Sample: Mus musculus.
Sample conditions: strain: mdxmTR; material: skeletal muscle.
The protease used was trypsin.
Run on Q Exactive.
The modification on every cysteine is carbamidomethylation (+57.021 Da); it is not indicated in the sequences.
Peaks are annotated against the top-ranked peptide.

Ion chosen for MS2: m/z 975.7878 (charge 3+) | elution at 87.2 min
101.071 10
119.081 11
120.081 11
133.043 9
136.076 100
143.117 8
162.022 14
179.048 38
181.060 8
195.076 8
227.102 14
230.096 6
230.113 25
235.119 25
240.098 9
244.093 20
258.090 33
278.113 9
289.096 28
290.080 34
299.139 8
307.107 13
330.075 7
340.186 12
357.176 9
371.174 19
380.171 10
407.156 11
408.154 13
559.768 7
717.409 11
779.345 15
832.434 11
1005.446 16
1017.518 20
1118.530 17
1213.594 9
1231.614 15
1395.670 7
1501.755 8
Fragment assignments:
* 179.048 = y1
* 307.107 = y2
* 408.154 = y3
* 235.119 = b2
* 779.345 = b6
* 1005.446 = b8
* 1118.530 = b9
* 559.768 = b9²⁺
* 1231.614 = b10
* 289.096 = y2-H2O
* 290.080 = y2-NH3
* 380.171 = b3-H2O
* 1213.594 = b10-H2O
* 227.102 = internal-PE
* 230.113 = internal-TQ
* 244.093 = internal-NE
* 278.113 = internal-YN
* 340.186 = internal-PEL
* 357.176 = internal-NEI
* 407.156 = internal-YNE
* 101.071 = immonium Q
* 120.081 = immonium F
* 133.043 = immonium C(cam)
* 136.076 = immonium Y
Rank 1: HPYFYAPELLYYAEQYNEILTQC [probable, 90%]
Mods: only the fixed ones | Chemical formula: C138H189N29O40S | Intensity explained: 71% | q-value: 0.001 | Source protein: Albumin (Alb, P07724) | Cleavage: one end was not made by the enzyme | Stretches of unproven order: H1-P2, Y3-A6, P7-E8, Y11-L20